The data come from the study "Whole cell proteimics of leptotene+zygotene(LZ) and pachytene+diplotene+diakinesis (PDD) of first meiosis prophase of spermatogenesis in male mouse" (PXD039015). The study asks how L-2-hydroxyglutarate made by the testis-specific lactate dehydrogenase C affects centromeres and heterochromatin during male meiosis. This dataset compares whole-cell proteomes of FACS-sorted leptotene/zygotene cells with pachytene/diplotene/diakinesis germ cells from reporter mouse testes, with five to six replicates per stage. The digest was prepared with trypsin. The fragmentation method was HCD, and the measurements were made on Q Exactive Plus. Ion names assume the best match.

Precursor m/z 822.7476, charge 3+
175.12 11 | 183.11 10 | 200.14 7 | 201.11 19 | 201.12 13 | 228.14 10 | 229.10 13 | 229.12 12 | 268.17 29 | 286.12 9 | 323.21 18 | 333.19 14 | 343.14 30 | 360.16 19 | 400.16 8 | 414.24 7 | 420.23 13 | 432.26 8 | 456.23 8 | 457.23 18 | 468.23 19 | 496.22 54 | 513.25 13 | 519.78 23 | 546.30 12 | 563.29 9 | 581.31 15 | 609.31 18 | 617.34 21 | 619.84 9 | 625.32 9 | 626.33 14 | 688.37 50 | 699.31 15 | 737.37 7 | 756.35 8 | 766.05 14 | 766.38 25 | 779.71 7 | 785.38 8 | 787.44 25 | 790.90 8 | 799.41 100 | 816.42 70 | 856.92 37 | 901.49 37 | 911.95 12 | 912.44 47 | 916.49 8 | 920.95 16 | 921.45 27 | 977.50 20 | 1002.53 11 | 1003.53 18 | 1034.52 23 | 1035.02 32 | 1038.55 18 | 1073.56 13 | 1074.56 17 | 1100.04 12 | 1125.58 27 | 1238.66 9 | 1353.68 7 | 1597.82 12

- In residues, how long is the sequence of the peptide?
  Number of residues: 23.

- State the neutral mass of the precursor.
  Using (m/z − 1.00728) × 3, the mass is 2465.221 Da.

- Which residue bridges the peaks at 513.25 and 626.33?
  Delta = 113.08; match: leucine or isoleucine (L/I) (residue mass 113.08).

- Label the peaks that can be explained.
  175.12 y1+, 333.19 y3+, 432.26 y4+, 546.30 y5+, 617.34 y6+, 688.37 y7+, 787.44 y8+, 901.49 y9+, 1038.55 y10+, 519.78 y10++, 1125.58 y11+, 563.29 y11++, 1238.66 y12+, 619.84 y12++, 1353.68 y13+, 1597.82 y15+, 799.41 y15++, 856.92 y16++, 920.95 y17++, 977.50 y18++, 1034.52 y19++, 1100.04 y20++, 268.17 b3+, 513.25 b5+, 626.33 b6+, 790.90 y15-NH3++, 911.95 y17-H2O++, 912.44 y17-NH3++, 496.22 b5-NH3+, 609.31 b6-NH3+, 737.37 b7-NH3+, 183.11 int(LS-H2O), 200.14 int(NL-CO), 201.11 int(PM-CO), 201.12 int(LS), 228.14 int(NL), 229.10 int(PM), 286.12 int(GPM), 343.14 int(PMN), 360.16 int(DPF), 400.16 int(GPMN), 456.23 int(PMNL), 699.31 int(PMNLQD), 921.45 y17++ isotope, 1035.02 y19++ isotope

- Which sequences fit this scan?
  1. LGPMNLQDPFDLSHNVAANVTGR, 0.99
Probable second peptide in the scan: DLDLLASVPSPSSVSR, 2+, precursor 821.94. Ions: 229.12 b2+, 457.23 b4+, 816.42 y8+, 1002.53 y10+, 1073.56 y11+